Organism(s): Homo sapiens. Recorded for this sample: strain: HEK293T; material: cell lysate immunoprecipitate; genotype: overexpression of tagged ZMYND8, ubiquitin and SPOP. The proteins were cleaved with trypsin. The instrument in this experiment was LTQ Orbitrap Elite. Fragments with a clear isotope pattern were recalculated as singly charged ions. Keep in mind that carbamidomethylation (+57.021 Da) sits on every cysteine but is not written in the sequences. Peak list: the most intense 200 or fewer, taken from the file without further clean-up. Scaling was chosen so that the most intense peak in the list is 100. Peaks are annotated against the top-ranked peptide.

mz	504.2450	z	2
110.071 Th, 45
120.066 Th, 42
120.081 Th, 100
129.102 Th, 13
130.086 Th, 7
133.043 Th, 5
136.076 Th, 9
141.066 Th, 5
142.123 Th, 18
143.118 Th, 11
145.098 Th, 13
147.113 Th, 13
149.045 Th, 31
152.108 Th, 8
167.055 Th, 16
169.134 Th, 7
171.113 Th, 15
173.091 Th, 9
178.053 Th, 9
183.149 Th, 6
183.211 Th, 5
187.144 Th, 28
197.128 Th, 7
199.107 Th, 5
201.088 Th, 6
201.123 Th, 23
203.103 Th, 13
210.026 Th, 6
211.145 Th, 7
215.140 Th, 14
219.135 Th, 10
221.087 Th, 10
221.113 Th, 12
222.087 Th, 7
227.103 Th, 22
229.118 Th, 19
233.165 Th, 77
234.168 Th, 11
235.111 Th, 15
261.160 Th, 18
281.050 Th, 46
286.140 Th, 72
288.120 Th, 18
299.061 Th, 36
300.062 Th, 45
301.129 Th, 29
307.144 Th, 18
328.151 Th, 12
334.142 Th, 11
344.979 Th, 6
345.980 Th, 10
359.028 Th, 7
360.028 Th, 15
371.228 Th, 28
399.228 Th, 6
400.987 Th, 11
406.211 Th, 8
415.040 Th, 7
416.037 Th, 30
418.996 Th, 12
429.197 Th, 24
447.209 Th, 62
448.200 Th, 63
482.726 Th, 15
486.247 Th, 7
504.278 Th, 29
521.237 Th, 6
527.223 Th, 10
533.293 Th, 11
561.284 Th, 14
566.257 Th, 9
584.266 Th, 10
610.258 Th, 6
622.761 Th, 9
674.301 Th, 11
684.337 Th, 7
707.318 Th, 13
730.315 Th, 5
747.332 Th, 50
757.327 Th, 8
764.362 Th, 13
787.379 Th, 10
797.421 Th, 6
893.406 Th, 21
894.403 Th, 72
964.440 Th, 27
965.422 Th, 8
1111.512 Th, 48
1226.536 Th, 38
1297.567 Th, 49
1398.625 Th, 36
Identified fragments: y1 +T at 120.066, y2 +T at 221.113, y4 +PE at 447.209, y5 +H at 584.266, y6 +Y at 747.332, y7 +F at 894.403, b2 +IF at 261.160, b4 +YH at 561.284, b6 +PE at 787.379, y2-H2O at 203.103, y4-H2O at 429.197, y5-H2O at 566.257, b3-H2O at 406.211, a2 at 233.165, internal PET at 328.151, internal FYH at 448.200, internal YHPE at 527.223, imm(H) at 110.071, imm(F) at 120.081, imm(Y) at 136.076, a2 isotope at 234.168
Call: IFYHPETT (confidence 99%)
Matched intensity: 37%
Bond coverage: 6 of 7
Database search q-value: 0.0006
Source protein: RNA-binding protein FXR1 (FXR1, P51114)
Species: Homo sapiens
Neutral mass: 1006.475 Da
Specificity: one end was not made by the enzyme